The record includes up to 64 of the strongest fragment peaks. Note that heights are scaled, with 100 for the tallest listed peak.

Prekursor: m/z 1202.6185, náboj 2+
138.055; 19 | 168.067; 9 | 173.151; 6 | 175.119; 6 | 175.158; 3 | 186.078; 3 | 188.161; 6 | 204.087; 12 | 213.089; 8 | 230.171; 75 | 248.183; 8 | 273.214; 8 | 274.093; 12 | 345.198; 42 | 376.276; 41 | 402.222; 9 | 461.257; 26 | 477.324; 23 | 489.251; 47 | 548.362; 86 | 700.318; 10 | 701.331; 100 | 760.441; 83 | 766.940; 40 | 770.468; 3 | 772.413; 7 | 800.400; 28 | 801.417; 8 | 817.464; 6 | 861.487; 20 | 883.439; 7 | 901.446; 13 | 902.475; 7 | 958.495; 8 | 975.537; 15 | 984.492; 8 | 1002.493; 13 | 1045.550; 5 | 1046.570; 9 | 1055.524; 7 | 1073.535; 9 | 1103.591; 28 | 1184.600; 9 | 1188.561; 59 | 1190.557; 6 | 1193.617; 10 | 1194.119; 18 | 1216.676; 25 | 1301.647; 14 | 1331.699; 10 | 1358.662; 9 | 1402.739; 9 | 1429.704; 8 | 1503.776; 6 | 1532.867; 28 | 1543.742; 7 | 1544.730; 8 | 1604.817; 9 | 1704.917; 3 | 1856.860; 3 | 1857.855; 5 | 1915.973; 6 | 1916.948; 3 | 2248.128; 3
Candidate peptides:
  (+229.16)-DGSPDVTTADIGANTPDATK(+229.16), probability 0.99
Modified residues: a TMT 6/10/11-plex tag on the N-terminus and a TMT 6/10/11-plex tag on K20 | Molecular formula: C95[13C]8H168N24[15N]2O39 | Calculated mass: 2403.2171 Da | Precursor error: +2.2 ppm | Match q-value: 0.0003 | Source protein: N-acetylmuramoyl-L-alanine amidase (PGLYRP2, Q96PD5) | Location: 175-194 | Species: Homo sapiens | Order not shown by the fragments: P4-D5, P16-D17
Annotated peaks: 213.089 is internal-PD | 230.171 is whole tag | 345.198 is b1 | 376.276 is y1 | 402.222 is b2 | 461.257 is a3 | 477.324 is y2 | 489.251 is b3 | 548.362 is y3 | 701.331 is b5 | 760.441 is y5 | 800.400 is b6 | 861.487 is y6 | 883.439 is b7-H2O | 901.446 is b7 | 958.495 is y17++ | 975.537 is y7 | 984.492 is b8-H2O | 1002.493 is b8 | 1046.570 is y8 | 1055.524 is b9-H2O | 1073.535 is b9 | 1103.591 is y9 | 1188.561 is b10 | 1193.617 is prec-H2O++ | 1194.119 is prec-H2O++ iso1 | 1216.676 is y10 | 1301.647 is b11 | 1331.699 is y11 | 1358.662 is b12 | 1402.739 is y12 | 1429.704 is b13 | 1503.776 is y13 | 1543.742 is b14 | 1856.860 is b17 | 1857.855 is b17 iso1 | 1915.973 is y17

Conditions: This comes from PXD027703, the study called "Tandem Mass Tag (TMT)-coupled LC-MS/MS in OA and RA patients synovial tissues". The biological material was derived from Homo sapiens. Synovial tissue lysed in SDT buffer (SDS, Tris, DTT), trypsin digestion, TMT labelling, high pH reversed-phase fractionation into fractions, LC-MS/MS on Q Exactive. Experimental condition: run type: fraction series; material: synovial tissue; mixed groups: rheumatoid arthritis pools and osteoarthritis pools; extract: high pH reversed-phase peptide fraction. Digestion enzyme: trypsin. How were the spectra acquired? On Q Exactive, using HCD.